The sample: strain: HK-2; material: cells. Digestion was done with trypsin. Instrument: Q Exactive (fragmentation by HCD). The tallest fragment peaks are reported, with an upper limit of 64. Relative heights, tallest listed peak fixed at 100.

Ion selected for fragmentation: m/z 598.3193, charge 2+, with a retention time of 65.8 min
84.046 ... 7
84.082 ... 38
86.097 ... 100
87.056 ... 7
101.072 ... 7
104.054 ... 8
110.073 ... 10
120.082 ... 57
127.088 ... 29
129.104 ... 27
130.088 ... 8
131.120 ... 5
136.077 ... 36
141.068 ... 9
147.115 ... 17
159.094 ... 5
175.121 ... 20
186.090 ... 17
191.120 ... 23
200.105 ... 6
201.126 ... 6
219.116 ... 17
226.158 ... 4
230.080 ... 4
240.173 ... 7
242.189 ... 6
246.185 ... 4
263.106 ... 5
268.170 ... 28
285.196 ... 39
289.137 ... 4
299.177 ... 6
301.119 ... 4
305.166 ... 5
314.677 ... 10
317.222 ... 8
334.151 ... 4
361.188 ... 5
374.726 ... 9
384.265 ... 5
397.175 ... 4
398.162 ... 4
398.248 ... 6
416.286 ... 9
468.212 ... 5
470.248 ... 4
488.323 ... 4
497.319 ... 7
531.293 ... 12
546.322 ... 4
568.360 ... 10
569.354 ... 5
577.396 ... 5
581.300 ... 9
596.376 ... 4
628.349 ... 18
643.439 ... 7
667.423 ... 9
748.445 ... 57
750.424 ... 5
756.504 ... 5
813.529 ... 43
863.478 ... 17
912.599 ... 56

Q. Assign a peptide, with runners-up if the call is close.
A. GGAFDPYTLVR [98%]

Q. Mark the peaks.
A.
86.10 → imm. L/I
748.45 → y6
120.08 → imm. F
136.08 → imm. Y
175.12 → y1
863.48 → y7
186.09 → b3
374.73 → y6++
87.06 → a2
488.32 → y4

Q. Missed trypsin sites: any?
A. None.

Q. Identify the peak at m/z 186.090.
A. m/z 186.090 represents b3, namely the first 3 residues (GGA), charge 1+.

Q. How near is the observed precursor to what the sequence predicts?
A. Calculation gives m/z 598.3089, hence an error of +17.3 ppm.

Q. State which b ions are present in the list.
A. b3.